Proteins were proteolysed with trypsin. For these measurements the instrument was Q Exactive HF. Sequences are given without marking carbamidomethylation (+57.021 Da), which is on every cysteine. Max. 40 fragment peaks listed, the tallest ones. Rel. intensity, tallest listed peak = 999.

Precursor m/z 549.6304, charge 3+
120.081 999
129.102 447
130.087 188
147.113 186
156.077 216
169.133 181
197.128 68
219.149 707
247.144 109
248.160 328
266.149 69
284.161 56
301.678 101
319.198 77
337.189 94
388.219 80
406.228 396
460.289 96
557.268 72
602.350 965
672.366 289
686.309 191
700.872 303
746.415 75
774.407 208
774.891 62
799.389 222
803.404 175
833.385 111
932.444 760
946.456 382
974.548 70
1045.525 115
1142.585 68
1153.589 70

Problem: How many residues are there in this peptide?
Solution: 15 amino acid residues.

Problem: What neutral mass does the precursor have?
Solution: 1645.869 Da, i.e. (m/z − 1.00728) × 3.

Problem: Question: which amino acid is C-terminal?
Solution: Lysine (K).

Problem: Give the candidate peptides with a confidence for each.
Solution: {"VFGDRIDEIPVSATK": 0.99}

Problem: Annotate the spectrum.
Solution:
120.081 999 imm(F)
129.102 447 y(1)-H2O+
130.087 188 y(1)-NH3+
147.113 186 y(1)+
156.077 216 ?
169.133 181 int(PV-CO)
197.128 68 int(PV)
219.149 707 a(2)+
247.144 109 b(2)+
248.160 328 y(2)+
266.149 69 int(PVS-H2O)
284.161 56 int(PVS)
301.678 101 y(6)++
319.198 77 y(3)+
337.189 94 ?
388.219 80 y(4)-H2O+
406.228 396 y(4)+
460.289 96 ?
557.268 72 ?
602.350 965 y(6)+
672.366 289 y(12)++
686.309 191 ?
700.872 303 y(13)++
746.415 75 ?
774.407 208 y(14)++
774.891 62 ?
799.389 222 ?
803.404 175 b(7)+
833.385 111 ?
932.444 760 b(8)+
946.456 382 ?
974.548 70 ?
1045.525 115 b(9)+
1142.585 68 b(10)+
1153.589 70 ?

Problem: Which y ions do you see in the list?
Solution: y1, y2, y3, y4, y6, y12, y13 and y14.

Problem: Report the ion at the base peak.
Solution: The signal at m/z 120.081 is annotated imm(F): the immonium ion of phenylalanine.